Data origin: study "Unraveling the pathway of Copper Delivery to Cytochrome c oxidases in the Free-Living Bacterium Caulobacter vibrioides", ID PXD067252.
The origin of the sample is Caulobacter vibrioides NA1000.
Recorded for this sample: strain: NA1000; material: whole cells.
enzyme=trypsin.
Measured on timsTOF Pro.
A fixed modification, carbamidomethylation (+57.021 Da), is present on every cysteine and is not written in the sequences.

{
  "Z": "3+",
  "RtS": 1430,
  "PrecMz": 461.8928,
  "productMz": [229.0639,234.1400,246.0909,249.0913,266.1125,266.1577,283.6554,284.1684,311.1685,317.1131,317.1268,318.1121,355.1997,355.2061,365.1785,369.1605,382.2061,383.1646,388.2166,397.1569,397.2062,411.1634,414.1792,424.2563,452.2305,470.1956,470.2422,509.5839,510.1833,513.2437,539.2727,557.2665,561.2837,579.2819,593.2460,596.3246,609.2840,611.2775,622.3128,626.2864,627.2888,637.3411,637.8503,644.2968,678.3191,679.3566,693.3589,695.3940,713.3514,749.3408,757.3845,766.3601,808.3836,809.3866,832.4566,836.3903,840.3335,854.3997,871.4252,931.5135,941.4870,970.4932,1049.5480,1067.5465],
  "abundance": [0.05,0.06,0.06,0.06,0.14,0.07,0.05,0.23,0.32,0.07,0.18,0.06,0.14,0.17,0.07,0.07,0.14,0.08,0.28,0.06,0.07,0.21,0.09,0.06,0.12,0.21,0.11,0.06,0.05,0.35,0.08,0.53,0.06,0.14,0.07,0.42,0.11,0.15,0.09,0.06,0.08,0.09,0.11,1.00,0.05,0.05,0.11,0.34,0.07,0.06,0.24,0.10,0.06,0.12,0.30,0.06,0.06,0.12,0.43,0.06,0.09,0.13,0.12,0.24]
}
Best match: MNAPVNLSSDAHK [confident, 99%]
Mods: none
Chemical formula: C57H94N18O20S
Bond coverage: 9 of 12
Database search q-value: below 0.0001
Protein's organism: Caulobacter vibrioides
Neutral mass: 1382.657 Da
Fragment ions: 644.2968 -> y6+, 557.2665 -> y5+, 871.4252 -> y8+, 513.2437 -> b5+, 311.1685 -> PVN internal, 757.3845 -> y7+, 1067.5465 -> y10+, 284.1684 -> y2+, 411.1634 -> SDAH internal, 317.1268 -> b3+, 355.2061 -> y3+, 382.2061 -> NAPV internal, 970.4932 -> y9+, 452.2305 -> y4-H2O+, 854.3997 -> y8-NH3+, 1049.5480 -> y10-H2O+, 809.3866 -> b8-H2O+, 609.2840 -> b6-H2O+, 414.1792 -> b4+, 627.2888 -> b6+, 397.1569 -> b4-NH3+, 561.2837 -> y11-NH3++, 626.2864 -> y6-H2O+, 424.2563 -> PVNL internal, 246.0909 -> b2+, 229.0639 -> b2-NH3+